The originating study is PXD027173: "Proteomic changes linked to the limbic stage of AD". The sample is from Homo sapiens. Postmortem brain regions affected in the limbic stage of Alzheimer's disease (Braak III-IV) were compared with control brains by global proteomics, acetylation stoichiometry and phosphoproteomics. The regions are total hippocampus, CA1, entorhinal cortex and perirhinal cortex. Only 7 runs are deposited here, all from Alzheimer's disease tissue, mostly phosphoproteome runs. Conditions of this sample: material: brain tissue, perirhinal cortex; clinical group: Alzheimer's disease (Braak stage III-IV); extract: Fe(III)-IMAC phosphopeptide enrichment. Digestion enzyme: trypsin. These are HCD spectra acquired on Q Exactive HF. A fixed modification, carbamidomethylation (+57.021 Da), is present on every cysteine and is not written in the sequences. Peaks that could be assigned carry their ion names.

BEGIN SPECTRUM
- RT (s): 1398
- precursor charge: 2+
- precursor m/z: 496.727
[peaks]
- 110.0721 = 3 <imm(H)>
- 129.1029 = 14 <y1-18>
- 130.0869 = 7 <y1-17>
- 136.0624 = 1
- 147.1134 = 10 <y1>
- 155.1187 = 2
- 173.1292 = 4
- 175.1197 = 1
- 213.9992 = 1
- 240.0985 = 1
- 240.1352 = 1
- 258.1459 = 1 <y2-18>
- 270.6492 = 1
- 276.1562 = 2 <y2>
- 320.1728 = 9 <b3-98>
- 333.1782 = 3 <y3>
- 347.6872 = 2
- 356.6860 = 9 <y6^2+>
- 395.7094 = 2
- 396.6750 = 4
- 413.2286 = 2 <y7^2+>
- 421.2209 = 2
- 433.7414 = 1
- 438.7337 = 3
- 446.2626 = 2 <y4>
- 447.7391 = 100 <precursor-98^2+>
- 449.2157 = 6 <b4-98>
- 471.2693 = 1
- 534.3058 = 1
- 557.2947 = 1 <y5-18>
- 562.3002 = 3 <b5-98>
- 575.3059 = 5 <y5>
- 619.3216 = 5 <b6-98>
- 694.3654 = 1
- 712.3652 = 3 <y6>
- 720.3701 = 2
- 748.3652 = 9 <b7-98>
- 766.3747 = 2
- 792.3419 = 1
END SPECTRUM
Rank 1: S[Phospho]LHEIGEK
P(correct): 0.99
Other candidates: nothing close
Chemical formula: C39H66N11O17P; Intensity explained: 85%; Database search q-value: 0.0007; Protein: Fibroblast growth factor 12 (FGF12, P61328); Residues: 212-219; Taxon: Homo sapiens; Precursor neutral mass: 991.439 Da; Residues the ladder does not order: none